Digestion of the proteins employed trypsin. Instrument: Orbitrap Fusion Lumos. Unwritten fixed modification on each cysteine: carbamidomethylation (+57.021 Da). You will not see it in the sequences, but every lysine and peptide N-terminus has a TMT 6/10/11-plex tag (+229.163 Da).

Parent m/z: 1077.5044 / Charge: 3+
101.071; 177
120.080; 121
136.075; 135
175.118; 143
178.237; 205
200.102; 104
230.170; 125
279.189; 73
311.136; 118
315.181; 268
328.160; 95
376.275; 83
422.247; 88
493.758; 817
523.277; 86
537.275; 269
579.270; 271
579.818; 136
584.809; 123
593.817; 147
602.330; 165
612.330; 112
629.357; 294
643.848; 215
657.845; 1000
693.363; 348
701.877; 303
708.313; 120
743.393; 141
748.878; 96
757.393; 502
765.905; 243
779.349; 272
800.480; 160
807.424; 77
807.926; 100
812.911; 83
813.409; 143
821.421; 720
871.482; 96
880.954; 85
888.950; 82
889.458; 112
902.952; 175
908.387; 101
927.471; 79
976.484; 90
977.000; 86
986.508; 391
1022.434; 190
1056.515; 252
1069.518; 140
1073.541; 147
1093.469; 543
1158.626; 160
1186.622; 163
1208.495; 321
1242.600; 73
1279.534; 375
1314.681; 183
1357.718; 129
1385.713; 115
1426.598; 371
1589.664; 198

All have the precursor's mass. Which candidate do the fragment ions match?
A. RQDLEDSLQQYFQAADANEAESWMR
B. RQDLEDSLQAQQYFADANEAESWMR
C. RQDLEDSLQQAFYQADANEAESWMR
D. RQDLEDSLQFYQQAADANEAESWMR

Final answer: B, RQDLEDSLQAQQYFADANEAESWMR. Counting the matched b and y ions gives 22 for A, 29 for B, 23 for C and 23 for D.

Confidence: 99%
Peak labels: y1 175.118, y4 579.270, y5 708.313, y6 779.349, y7 908.387, y8 1022.434, y9 1093.469, y10 1208.495, y11 1279.534, y12 1426.598, y13 1589.664, b3 629.357, b3(2+) 315.181, b5 871.482, b6 986.508, b6(2+) 493.758, b7 1073.541, b7(2+) 537.275, b8 1186.622, b8(2+) 593.817, b9 1314.681, b9(2+) 657.845, b10 1385.713, b10(2+) 693.363, b11(2+) 757.393, b12(2+) 821.421, b13(2+) 902.952, b14(2+) 976.484, b16(2+) 1069.518, b3-NH3 612.330, b7-NH3 1056.515, b8-H2O(2+) 584.809, b11-NH3(2+) 748.878, b12-NH3(2+) 812.911, a8 1158.626, a10 1357.718, int(QA) 200.102, int(YF) 311.136, int(QAQ) 328.160, Imm-Q 101.071, Imm-F 120.080, Imm-Y 136.075, intact tag 230.170, b12-NH3(2+)+i 813.409